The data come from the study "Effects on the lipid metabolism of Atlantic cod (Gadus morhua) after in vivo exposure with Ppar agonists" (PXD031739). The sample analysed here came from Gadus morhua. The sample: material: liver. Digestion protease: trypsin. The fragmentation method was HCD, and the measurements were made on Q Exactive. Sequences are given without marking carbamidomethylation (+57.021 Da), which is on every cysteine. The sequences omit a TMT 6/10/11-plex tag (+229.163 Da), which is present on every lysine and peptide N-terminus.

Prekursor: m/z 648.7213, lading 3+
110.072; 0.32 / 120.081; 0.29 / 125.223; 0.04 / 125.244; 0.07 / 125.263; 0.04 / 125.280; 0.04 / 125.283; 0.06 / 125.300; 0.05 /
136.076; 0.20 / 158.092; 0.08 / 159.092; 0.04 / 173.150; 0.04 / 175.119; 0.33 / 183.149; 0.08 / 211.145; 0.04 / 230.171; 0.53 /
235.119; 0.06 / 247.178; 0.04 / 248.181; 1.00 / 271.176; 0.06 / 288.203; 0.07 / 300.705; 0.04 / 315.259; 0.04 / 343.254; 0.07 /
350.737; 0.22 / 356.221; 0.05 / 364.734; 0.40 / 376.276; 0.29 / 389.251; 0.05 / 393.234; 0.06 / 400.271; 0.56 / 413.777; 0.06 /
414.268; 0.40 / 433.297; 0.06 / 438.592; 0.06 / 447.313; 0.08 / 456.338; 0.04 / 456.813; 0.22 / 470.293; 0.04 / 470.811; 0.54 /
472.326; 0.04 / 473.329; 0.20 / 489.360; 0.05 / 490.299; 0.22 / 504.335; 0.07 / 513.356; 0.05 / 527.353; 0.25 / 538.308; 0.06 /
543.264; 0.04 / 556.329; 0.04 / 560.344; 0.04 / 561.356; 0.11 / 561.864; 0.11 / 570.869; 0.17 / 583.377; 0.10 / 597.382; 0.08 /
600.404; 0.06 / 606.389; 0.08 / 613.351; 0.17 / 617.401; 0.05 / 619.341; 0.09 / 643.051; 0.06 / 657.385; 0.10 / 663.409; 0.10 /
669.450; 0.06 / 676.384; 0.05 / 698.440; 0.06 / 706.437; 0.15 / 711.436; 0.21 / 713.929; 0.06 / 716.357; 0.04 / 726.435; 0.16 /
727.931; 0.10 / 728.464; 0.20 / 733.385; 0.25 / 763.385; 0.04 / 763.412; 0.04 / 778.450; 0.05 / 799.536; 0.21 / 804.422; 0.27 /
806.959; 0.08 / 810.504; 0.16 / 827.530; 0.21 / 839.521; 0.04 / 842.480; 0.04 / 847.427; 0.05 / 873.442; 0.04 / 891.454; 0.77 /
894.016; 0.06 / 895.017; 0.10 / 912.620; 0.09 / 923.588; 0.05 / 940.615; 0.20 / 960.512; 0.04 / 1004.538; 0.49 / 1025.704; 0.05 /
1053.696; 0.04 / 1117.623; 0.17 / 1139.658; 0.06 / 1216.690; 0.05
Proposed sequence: RTLQVLLSANETTLR (0.99)
Molecular formula: C81[13C]4H151N24[15N]O26; Calculated monoisotopic mass: 1943.1367 Da; Intensity explained: 55%; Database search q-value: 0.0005; Protein match: Fumarylacetoacetase (FAH, A0A8C5ASQ3); Residues: 111-125; Species: Gadus morhua; Residues whose order the peaks leave open: R1-L3
Annotation: y1-NH3 at 158.092, y1 at 175.119, intact tag at 230.171, y2-NH3 at 271.176, y2 at 288.203, b3^2 at 300.705, b4-NH3^2 at 356.221, b4^2 at 364.734, y3 at 389.251, b5^2 at 414.268, b2-NH3 at 470.293, b6^2 at 470.811, y4 at 490.299, b7^2 at 527.353, b8-H2O^2 at 561.864, b8^2 at 570.869, b3-NH3 at 583.377, b9-H2O^2 at 597.382, b3 at 600.404, b9^2 at 606.389, y5 at 619.341, prec-NH3^3 at 643.051, b10^2 at 663.409, b4-NH3 at 711.436, y6-NH3 at 716.357, b11^2 at 727.931, b4 at 728.464, y6 at 733.385, b12^2 at 778.450, a5 at 799.536, y7 at 804.422, b5-NH3 at 810.504, b5 at 827.530, y8-H2O at 873.442, y8 at 891.454, a6 at 912.620, b6-NH3 at 923.588, b6 at 940.615, y9 at 1004.538, a7 at 1025.704, b7 at 1053.696, y10 at 1117.623, y11 at 1216.690